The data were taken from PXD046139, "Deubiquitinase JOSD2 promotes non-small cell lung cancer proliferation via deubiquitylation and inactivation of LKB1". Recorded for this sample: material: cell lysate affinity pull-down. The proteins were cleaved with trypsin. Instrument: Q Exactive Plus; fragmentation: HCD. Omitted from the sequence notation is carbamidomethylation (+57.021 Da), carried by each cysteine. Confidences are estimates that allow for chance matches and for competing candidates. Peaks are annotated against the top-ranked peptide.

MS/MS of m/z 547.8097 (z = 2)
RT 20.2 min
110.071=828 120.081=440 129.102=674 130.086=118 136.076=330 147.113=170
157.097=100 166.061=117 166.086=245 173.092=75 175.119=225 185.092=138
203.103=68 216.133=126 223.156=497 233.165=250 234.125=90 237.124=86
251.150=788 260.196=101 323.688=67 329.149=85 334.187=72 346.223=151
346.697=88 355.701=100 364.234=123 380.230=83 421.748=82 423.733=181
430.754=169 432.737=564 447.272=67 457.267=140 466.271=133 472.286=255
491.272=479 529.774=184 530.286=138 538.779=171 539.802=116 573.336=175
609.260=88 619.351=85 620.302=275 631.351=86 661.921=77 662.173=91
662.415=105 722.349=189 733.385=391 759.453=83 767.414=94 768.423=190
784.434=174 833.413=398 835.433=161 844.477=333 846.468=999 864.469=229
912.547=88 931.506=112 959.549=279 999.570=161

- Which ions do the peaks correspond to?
  147.113: y1 +K | 260.196: y2 +L | 844.477: y7 | 491.272: y8++ +H | 251.150: b2 +LH | 609.260: b5 +DEN | 722.349: b6 +I | 835.433: b7 +L | 129.102: y1-H2O | 130.086: y1-NH3 | 223.156: a2 | 110.071: H immonium

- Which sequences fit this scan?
  LHDENILLK
Conf.: high
Lower-ranked matches: -

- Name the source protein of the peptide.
  Protein fantom (RPGRIP1L, Q68CZ1), residues 57 to 65.

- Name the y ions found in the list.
  y1, y2, y7 and y8.